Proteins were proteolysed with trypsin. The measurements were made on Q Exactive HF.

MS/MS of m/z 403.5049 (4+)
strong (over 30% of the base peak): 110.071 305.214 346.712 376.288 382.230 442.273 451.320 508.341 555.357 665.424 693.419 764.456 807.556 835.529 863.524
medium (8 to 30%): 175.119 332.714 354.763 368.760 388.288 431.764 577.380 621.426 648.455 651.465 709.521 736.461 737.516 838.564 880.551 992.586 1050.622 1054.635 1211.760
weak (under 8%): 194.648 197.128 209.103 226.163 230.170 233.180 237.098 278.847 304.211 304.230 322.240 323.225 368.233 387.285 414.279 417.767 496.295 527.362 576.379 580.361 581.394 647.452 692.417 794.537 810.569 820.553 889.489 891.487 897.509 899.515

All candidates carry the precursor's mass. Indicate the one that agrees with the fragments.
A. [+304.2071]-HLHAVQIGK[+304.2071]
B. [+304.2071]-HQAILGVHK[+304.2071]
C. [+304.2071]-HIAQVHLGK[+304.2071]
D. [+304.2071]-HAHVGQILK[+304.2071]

[+304.2071]-HLHAVQIGK[+304.2071], candidate A. Count of matched b and y ions: 10 for A, 3 for B, 6 for C and 3 for D.

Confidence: 99%
Peak assignments:
- 110.071: Imm-H
- 226.163: y1²⁺
- 305.214: whole tag
- 346.712: b3²⁺
- 382.230: b4²⁺
- 414.279: a1
- 431.764: b5²⁺
- 442.273: b1
- 451.320: y1
- 508.341: y2
- 527.362: a2
- 555.357: b2
- 621.426: y3
- 692.417: b3